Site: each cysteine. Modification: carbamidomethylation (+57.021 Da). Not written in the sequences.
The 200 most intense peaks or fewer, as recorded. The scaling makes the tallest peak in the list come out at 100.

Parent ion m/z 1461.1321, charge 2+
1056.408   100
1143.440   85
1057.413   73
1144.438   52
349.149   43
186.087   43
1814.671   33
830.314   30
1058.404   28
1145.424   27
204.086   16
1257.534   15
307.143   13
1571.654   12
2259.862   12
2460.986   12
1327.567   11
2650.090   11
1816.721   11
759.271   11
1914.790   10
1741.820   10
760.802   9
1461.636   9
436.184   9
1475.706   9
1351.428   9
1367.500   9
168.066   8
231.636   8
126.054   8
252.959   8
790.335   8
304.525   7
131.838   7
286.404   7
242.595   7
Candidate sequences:
1. GQYLSLDTEVDEENALSPEACYECK as its M+1 isotope (confidence 70%)
2. GQYLSLDTEVDEEN[+0.9840]ALSPEACYECK (confidence 20%)
Peak labels, assuming the first:
* 1056.408 = y8
* 1143.440 = y9
* 1057.413 = y8+i
* 1144.438 = y9+i
* 349.149 = b3
* 186.087 = b2
* 830.314 = y6
* 307.143 = y2
* 1327.567 = y11
* 759.271 = y5
* 436.184 = y3

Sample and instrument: The sample analysed here came from Homo sapiens. The sample: fraction: 09. Proteolysis was carried out with trypsin. Ions fragmented via HCD.